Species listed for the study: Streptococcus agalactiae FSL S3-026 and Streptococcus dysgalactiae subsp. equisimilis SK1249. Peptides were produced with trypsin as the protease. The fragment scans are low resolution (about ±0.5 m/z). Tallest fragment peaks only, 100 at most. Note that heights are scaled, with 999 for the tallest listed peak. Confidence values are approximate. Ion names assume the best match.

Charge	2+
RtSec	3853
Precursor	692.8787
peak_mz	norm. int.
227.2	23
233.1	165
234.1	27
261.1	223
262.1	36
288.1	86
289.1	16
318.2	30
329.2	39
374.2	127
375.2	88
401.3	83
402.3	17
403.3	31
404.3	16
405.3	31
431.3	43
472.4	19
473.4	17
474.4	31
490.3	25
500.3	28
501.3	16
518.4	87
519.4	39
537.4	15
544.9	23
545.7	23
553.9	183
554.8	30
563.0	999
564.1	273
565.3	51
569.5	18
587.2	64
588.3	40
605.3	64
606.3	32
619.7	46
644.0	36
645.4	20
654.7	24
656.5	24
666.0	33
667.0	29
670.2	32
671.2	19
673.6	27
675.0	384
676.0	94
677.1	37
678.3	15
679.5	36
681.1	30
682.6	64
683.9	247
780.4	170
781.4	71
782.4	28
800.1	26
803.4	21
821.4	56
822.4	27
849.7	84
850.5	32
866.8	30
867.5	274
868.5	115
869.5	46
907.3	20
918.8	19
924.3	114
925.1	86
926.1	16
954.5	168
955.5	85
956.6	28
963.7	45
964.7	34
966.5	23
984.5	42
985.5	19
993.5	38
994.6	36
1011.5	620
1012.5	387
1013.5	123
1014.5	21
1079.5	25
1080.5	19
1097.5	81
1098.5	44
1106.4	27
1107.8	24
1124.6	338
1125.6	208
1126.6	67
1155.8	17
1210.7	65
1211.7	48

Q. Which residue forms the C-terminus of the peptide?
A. Arginine, symbol R.

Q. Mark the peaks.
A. y2 288.1, y3 401.3, y6 780.4, y7 867.5, y8 954.5, y9 1011.5, y10 1124.6, y10++ 563.0, b2 261.1, b3 374.2, b4 431.3, b5 518.4, b6 605.3, b8 821.4, b9 984.5, b10 1097.5, b11 1210.7, y9-H2O 993.5, y10-H2O++ 553.9, b5-H2O 500.3, b6-H2O 587.2, b8-H2O 803.4, b10-H2O 1079.5, a2 233.1, a4 403.3, a5 490.3, parent-H2O++ 683.9, y3 13C 402.3, b5 13C 519.4, b6 13C 606.3, y6 13C 781.4, b8 13C 822.4, y7 13C 868.5, y8 13C 955.5, b9 13C 985.5, y9 13C 1012.5, b10 13C 1098.5, y10 13C 1125.6, b11 13C 1211.7

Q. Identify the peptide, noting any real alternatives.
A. FLIGSSSEYILR (very strong, 99%)

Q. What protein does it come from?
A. Universal stress protein (WA04_06670, A0A837KZ35, Streptococcus agalactiae), residues 123 to 134 (not unique: other genes encoding it, 1).

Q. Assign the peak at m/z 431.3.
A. The identity of the m/z 431.3 peak is b4: the first 4 residues (FLIG), charge 1+.

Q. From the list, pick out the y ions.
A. y2, y3, y6, y7, y8, y9 and y10.